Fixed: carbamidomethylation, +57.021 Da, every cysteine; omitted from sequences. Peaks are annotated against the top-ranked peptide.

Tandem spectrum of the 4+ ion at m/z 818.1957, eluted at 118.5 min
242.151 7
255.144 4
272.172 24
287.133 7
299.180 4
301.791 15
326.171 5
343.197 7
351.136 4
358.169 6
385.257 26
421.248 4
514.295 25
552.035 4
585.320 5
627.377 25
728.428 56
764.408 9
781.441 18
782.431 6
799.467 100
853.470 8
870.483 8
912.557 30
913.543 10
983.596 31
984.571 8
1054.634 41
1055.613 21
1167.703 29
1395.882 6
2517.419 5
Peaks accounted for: 272.172 [y2], 385.257 [y3], 514.295 [y4], 627.377 [y5], 728.428 [y6], 912.557 [y8], 983.596 [y9], 1054.634 [y10], 1167.703 [y11], 242.151 [b2], 343.197 [b3], 585.320 [b5], 799.467 [b7], 870.483 [b8], 255.144 [y2-NH3], 326.171 [b3-NH3], 781.441 [b7-H2O], 782.431 [b7-NH3], 853.470 [b8-NH3], 287.133 [QAS internal]
Potential peptides:
1. QLTLETLASSSTQASQASAQVIAAIATIELPR (prob. 90%)
Formula: C140H241N39O50
Error: +0.7 ppm
Protein match: Importin-95 (SMACR_05454, A0A8S8ZI08)
Residues: 98-129
Order taken from the database: Q1-L2, L4-E5, T6-L7, S9-V21, I25-A26, P31-R32

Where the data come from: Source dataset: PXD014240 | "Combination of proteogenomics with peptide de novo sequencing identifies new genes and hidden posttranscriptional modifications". Organism of origin: Sordaria macrospora. Sample conditions: strain: R19027 (wild type); genotype: wild type; genome: PRJNA391581; material: mycelium; time: 7 days; medium: BMM liquid medium; method: trypsin digestion, pH 8. Protein digestion was performed with trypsin.